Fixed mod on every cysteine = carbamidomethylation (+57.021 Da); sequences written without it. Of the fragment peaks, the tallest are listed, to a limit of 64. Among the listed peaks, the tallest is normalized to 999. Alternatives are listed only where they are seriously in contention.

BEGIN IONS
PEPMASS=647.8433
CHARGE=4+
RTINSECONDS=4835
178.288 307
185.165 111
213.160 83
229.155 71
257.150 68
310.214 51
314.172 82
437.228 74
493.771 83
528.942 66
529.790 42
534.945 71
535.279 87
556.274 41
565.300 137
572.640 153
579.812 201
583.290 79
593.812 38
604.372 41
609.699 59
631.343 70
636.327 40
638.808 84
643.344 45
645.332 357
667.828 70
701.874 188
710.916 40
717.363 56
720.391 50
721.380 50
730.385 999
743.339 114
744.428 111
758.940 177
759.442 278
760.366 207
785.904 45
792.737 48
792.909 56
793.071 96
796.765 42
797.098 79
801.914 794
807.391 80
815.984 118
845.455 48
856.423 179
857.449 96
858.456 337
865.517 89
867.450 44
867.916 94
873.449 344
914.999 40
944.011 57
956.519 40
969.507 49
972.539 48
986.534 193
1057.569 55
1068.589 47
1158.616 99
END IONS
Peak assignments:
y7	720.391
y8 +H	857.449
y9 +V	956.519
y10 +T	1057.569
y11 +T	1158.616
y11^2+	579.812
y12^2+ +M	645.332
y13^2+ +L	701.874
y14^2+ +G	730.385
y15^2+ +E(me)	801.914
y15^3+	534.945
y16^2+ +I	858.456
y16^3+	572.640
y17^2+ +I	914.999
y22^3+	792.737
b2 +VI	213.160
b5 +NDN	556.274
b7 +FG	760.366
b8 +I	873.449
b9 +I	986.534
y6-18	631.343
y12-18^2+	636.327
y14-18^2+	721.380
y15-18^2+	792.909
b7-17	743.339
b8-17	856.423
b9-17	969.507
a2	185.165
a8	845.455
precursor-18^4+	643.344
internal IE(me)-28	229.155
internal IE(me)	257.150
internal IE(me)G	314.172
y15^3+ iso1	535.279
y22^3+ iso1	793.071
Proposed sequence: VINDNFGIIE(me)GLMTTVHATTATQK (fairly high)
Elemental formula: C113H186N30O37S; Calculated mass: 2587.3316 Da; Mass error: +4.8 ppm; Explained intensity: 69%; Bonds covered: 13 of 23; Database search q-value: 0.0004; Protein: Glyceraldehyde-3-phosphate dehydrogenase A (gapA, P0A9B4); Protein positions: 161-184; Taxon: Escherichia coli

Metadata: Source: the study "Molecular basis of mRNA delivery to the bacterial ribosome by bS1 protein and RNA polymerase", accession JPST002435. Organism of origin: Escherichia coli. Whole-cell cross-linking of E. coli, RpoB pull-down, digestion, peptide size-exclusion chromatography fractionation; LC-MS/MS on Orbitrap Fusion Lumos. Sample conditions: fraction: peptide SEC fraction 7. Digested with trypsin. Instrument = Orbitrap Fusion Lumos; fragmentation = HCD.